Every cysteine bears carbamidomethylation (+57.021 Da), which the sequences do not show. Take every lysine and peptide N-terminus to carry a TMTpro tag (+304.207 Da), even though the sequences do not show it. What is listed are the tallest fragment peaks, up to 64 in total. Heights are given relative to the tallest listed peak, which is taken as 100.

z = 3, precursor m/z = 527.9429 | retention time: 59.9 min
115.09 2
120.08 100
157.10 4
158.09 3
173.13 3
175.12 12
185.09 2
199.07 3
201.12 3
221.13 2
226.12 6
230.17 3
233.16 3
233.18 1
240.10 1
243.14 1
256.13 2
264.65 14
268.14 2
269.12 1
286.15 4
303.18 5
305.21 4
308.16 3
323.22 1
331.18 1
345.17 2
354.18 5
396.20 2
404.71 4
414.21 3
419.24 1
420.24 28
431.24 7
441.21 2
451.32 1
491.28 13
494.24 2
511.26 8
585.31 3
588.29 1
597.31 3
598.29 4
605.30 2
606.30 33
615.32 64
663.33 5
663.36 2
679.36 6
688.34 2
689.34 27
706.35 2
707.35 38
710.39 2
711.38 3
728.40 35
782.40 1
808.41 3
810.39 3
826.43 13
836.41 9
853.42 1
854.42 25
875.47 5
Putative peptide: N(+0.98)AN(+0.98)TFISPQQR (confidence 99%)
Molecular formula: C62[13C]7H109N17[15N]2O23
Backbone bonds with an ion: 10 of 10
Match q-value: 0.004
Species: Homo sapiens
Stretches of unproven order: none
Peak identities: 120.08 immonium F, 157.10 int SP-CO, 158.09 y1-NH3, 173.13 int IS-CO, 175.12 y1, 185.09 int SP, 201.12 int IS, 226.12 int PQ, 256.13 y4-NH3++, 264.65 y4++, 286.15 y2-NH3, 303.18 y2, 305.21 tag ion, 308.16 y5++, 354.18 int PQQ, 414.21 y3-NH3, 420.24 b1, 431.24 y3, 441.21 int SPQQ, 491.28 b2, 511.26 y4-NH3, 588.29 b3-H2O, 597.31 y5-H2O, 598.29 y5-NH3, 606.30 b3, 615.32 y5, 679.36 a4, 689.34 b4-H2O, 707.35 b4, 710.39 y6-H2O, 711.38 y6-NH3, 728.40 y6, 826.43 a5, 836.41 b5-H2O, 854.42 b5, 875.47 y7

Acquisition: Organism(s): Homo sapiens. Digested with trypsin. Run on Orbitrap Exploris 480, fragmented with HCD.